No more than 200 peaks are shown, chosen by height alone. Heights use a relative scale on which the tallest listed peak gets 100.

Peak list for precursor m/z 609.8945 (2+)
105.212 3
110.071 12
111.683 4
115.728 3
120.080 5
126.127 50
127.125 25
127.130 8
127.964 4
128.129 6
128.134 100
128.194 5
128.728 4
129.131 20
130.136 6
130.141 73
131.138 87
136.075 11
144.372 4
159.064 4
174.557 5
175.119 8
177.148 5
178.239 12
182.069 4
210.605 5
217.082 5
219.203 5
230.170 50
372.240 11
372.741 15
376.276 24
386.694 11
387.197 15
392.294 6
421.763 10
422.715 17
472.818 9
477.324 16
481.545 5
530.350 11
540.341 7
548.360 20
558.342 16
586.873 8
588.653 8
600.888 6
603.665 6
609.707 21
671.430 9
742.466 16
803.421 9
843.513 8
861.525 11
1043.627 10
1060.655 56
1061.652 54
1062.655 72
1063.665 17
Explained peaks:
ion	m/z
reporter ion	126.127
reporter ion	127.125
reporter ion	127.130
reporter ion	128.129
reporter ion	128.134
reporter ion	129.131
reporter ion	130.136
reporter ion	130.141
reporter ion	131.138
whole tag	230.170
y1	376.276
y2	477.324
a3	530.350
y3	548.360
b3	558.342
precursor-H2O++	600.888
b4	671.430
b5	742.466
b6	843.513
Candidate: AK(tmt)ELATK(tmt)
Probability correct: 0.90
Close rivals: nothing close
Modifications: a TMT 6/10/11-plex tag on K2 and a TMT 6/10/11-plex tag on K7; Formula: C49[13C]8H101N11[15N]2O15; Calculated mass: 1217.7749 Da; Explained intensity: 53%; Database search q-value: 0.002; Source protein: 60S ribosomal protein L7a (RPL7A, A0ABI7VU21); Location: 280-286

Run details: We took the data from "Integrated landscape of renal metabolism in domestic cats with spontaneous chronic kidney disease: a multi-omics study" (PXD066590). Sample organism: Felis catus. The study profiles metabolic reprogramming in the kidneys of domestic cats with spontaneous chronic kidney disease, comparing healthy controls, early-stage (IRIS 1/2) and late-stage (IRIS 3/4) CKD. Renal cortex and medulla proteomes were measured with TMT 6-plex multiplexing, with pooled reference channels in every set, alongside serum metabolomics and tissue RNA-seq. Conditions of this sample: material: kidney medulla. The proteins had been digested by trypsin. What were the spectra measured on? Orbitrap Fusion Lumos.